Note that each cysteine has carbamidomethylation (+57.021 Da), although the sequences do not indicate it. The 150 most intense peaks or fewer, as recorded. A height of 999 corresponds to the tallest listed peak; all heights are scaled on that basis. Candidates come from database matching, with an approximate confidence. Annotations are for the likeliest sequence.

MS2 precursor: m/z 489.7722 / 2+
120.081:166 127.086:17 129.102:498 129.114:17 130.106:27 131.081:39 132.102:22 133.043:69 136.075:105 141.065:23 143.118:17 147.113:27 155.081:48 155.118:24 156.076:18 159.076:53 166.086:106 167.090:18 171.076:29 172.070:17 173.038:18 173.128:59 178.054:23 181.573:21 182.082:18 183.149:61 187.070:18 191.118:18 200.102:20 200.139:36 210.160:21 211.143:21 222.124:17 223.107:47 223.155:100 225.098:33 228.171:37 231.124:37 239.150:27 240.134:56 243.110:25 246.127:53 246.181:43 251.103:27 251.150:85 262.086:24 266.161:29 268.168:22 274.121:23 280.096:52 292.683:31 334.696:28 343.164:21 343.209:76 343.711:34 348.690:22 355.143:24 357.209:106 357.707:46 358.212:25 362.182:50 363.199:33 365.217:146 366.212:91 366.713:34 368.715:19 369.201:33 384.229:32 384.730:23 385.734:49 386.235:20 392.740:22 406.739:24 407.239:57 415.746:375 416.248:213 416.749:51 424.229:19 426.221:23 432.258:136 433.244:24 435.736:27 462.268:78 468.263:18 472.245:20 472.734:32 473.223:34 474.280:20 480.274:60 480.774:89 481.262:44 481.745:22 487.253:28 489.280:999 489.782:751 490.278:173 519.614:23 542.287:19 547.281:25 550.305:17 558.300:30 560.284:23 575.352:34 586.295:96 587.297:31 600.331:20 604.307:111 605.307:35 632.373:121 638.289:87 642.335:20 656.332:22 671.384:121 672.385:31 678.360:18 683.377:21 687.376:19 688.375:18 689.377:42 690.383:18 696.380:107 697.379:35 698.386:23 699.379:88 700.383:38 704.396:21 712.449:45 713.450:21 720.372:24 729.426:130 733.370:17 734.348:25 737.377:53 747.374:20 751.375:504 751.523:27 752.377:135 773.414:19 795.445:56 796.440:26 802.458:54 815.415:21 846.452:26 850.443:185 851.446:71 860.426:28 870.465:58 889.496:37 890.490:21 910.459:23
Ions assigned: 120.081 [F immonium]; 129.114 [R immonium]; 132.102 [y1]; 210.160 [b2-H2O]; 211.143 [b2-NH3]; 228.171 [b2]; 424.229 [b8^2+]; 432.258 [b4]; 480.774 [parent-H2O^2+]; 481.262 [parent-NH3^2+]; 547.281 [b5]; 586.295 [b6-H2O]; 587.297 [b6-H2O isotope]; 604.307 [b6]; 605.307 [b6 isotope]; 733.370 [y7-H2O]; 734.348 [y7-NH3]; 751.375 [y7]; 752.377 [y7 isotope]; 850.443 [y8]; 851.446 [y8 isotope]
Matches:
1. KVFGDGSRL	99%
PTMs: none
Formula: C43H71N13O13
Monoisotopic mass: 977.5294 Da
Mass error: +0.4 ppm
Explained intensity: 19%
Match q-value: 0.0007
Protein: Alpha-internexin (INA, Q16352)
Position in protein: 17-25
Specificity: one end was not made by the enzyme
Residues the ladder does not order: F3-G4, S7-R8

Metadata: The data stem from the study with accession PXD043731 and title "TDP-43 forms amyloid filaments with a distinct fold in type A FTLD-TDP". Sample: Homo sapiens. Protein digestion was performed with chymotrypsin. Data were collected with HCD fragmentation on Orbitrap Eclipse.